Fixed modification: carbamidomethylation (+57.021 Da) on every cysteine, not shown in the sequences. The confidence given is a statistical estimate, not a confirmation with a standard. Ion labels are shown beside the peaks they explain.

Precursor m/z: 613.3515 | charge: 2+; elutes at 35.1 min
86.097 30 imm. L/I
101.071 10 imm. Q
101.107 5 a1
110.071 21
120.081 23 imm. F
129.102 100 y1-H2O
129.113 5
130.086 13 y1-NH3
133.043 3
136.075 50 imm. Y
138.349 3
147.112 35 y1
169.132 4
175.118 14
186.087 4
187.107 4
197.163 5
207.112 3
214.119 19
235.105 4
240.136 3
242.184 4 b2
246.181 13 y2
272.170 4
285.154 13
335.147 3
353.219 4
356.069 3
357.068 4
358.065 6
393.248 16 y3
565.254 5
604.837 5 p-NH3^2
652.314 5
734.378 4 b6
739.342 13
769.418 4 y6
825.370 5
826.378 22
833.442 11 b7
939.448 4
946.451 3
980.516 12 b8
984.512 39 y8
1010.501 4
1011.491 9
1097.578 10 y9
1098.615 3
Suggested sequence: KISQNYVFVK (prob. 99%)
Calculated monoisotopic mass: 1224.6867 Da
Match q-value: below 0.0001
Source protein: PIH1 domain-containing protein 1 (100122301, A0A7M7GAW4)
Residues: 233-242
Measured neutral mass: 1224.688 Da
Order taken from the database: S3-Q4, N5-Y6

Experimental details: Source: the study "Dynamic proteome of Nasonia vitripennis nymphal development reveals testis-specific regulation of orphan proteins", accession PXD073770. The origin of the sample is Nasonia vitripennis. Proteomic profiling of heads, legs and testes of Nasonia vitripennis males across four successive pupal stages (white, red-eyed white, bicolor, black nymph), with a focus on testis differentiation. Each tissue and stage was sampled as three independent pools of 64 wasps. Digest: trypsin. Note that the instrument was Q Exactive HF.